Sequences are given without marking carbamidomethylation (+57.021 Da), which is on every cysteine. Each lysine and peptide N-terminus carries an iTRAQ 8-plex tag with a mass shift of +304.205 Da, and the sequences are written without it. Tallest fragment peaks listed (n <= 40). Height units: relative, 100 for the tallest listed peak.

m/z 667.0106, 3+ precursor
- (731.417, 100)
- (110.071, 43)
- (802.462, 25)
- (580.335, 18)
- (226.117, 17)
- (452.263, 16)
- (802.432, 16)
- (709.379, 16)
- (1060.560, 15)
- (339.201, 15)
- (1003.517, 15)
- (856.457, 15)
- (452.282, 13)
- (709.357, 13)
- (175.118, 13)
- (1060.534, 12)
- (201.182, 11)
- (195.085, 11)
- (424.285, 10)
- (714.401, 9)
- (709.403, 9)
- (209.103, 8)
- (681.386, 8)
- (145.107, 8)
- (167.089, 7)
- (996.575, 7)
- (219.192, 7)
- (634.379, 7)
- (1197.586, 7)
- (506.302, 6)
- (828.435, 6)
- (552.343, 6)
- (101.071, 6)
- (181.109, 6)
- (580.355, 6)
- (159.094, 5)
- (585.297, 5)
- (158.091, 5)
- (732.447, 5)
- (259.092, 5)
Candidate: FQEFFGHAPQLFAR
Confidence: confident, 99%
Theoretical neutral mass: 1998.0419 Da | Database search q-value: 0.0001 | Neutral mass: 1998.010 Da
Annotated peaks:
101.071: Imm-Q
110.071: Imm-H
158.091: y1-NH3
175.118: y1
181.109: HA-CO internal
195.085: GH internal
209.103: HA internal
226.117: PQ internal
339.201: PQL internal
424.285: a1
452.282: b1
506.302: y4
552.343: a2
580.335: b2
634.379: y5
681.386: a3
709.379: b3
714.401: y6-NH3
731.417: y6
802.462: y7
856.457: b4
1003.517: b5
1060.534: b6
1197.586: b7

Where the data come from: Source organism: Arachis hypogaea. Experimental condition: run type: fraction series; material: shell; extract: high-pH reversed-phase peptide fraction; itraq channels: mixed treatment conditions. Protein cleavage by trypsin. The instrument was TripleTOF 5600.